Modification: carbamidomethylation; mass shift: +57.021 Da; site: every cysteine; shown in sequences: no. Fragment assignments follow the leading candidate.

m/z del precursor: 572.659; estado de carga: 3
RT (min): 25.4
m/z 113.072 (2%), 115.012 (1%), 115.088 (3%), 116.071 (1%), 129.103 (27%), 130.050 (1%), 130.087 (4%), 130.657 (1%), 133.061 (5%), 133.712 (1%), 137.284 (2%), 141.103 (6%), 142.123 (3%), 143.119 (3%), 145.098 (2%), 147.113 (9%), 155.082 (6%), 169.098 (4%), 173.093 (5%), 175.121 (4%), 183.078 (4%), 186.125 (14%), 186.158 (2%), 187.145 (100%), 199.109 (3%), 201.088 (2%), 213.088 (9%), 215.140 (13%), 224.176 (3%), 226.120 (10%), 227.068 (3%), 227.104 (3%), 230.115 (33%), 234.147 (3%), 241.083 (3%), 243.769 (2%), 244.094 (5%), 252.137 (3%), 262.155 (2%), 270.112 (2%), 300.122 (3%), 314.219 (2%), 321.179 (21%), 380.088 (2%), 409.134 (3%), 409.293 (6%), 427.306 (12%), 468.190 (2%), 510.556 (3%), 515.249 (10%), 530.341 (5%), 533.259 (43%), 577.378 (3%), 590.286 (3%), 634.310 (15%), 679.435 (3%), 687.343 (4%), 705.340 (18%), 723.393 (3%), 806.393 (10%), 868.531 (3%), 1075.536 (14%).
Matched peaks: 147.113 [y1], 234.147 [y2], 321.179 [y3], 533.259 [y5], 634.310 [y6], 705.340 [y7], 806.393 [y8], 1075.536 [y11], 215.140 [b2], 129.103 [y1-18], 130.087 [y1-17], 515.249 [y5-18], 687.343 [y7-18], 187.145 [a2], 141.103 [internal PA-28], 145.098 [internal AT-28], 155.082 [internal AT-18], 169.098 [internal PA], 173.093 [internal AT], 186.125 [internal GK], 199.109 [internal TP], 213.088 [internal PD], 300.122 [internal PDS], 314.219 [internal GKK], 427.306 [internal IGKK]
Interpretation: TIGKKLPATTATPDSSK
How sure: 0.99
Molecular formula: C74H130N20O26 | From protein: SH3 domain-containing kinase-binding protein 1 (SH3KBP1, Q96B97) | Residues: 243-259 | Taxon: Homo sapiens | Measured neutral mass: 1714.955 Da

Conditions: Derived from Homo sapiens. Digested with trypsin. Fragmentation = HCD.